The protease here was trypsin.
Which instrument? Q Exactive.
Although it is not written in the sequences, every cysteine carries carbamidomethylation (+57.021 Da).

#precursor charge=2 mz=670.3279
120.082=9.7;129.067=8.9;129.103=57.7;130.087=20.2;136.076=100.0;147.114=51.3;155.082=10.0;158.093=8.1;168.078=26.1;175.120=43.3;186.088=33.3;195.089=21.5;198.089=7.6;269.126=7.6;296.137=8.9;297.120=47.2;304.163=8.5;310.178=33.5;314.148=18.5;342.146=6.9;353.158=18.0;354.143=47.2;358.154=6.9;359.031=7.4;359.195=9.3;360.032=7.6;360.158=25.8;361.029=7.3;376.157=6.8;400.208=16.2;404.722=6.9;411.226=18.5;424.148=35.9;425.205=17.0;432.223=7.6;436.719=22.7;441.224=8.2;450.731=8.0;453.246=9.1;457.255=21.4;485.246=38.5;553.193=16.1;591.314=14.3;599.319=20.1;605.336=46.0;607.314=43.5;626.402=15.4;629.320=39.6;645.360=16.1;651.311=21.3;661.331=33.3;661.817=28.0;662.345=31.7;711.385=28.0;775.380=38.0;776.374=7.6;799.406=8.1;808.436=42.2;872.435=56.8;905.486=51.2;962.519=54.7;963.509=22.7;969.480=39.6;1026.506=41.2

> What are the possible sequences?
QGQGPPPM(ox)VQER
Reliability: 0.98
Other possibilities: none in contention

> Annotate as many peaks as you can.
{"a2": 158.093, "b2-H2O": 168.078, "y1": 175.120, "b2": 186.088, "b3-H2O": 296.137, "b3-NH3": 297.120, "y2": 304.163, "b3": 314.148, "b4-H2O": 353.158, "b4-NH3": 354.143, "y7-CH4SO²⁺": 404.722, "y3": 432.223, "y7²⁺": 436.719, "y8-CH4SO²⁺": 453.246, "y8²⁺": 485.246, "parent-H2O²⁺": 661.331, "parent-NH3²⁺": 661.817, "y6-CH4SO": 711.385, "y6": 775.380, "y7-CH4SO": 808.436, "y7": 872.435, "y8-CH4SO": 905.486, "y8": 969.480, "y9": 1026.506}

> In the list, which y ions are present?
y1, y2, y3, y6, y7, y8 and y9.